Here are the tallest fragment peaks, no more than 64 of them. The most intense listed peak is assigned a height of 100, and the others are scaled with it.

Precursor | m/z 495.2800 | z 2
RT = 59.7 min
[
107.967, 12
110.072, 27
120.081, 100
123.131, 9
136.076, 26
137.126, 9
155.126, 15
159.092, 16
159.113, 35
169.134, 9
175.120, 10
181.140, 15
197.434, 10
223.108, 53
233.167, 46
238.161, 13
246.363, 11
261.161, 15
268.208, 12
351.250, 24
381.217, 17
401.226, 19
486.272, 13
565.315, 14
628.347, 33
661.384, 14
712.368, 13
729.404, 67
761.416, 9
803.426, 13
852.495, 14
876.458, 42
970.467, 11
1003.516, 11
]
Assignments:
| m/z | ion |
|---|---|
| 181.140 | y1 +R[+6.0201] |
| 238.161 | y2 +G |
| 401.226 | y3 +Y |
| 628.347 | y5 +NL |
| 729.404 | y6 +T |
| 876.458 | y7 +F |
| 261.161 | b2 +IF |
| 712.368 | y6-17 |
| 233.167 | a2 |
| 486.272 | prec-18^2 |
| 120.081 | F immonium |
| 136.076 | Y immonium |
Best hit: IFTNLYGR[+6.0201] (very strong, 99%)
PTMs: a heavy SILAC label on R8; Elemental formula: C40[13C]6H70N12O12; Calculated monoisotopic mass: 988.5437 Da; Precursor error: +1.7 ppm; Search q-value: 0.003; Protein match: NADH dehydrogenase [ubiquinone] flavoprotein 1, mitochondrial (NDUFV1, P49821); Position in protein: 41-48; Organism: Homo sapiens; Neutral mass: 988.545 Da; Stretches of unproven order: N4-L5

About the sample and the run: In terms of species, the sample is from Homo sapiens. Recorded for this sample: strain: MKN-74; material: cells; health: stomach cancer; fraction: fraction 7. Digest: trypsin. Setup: Q Exactive, HCD.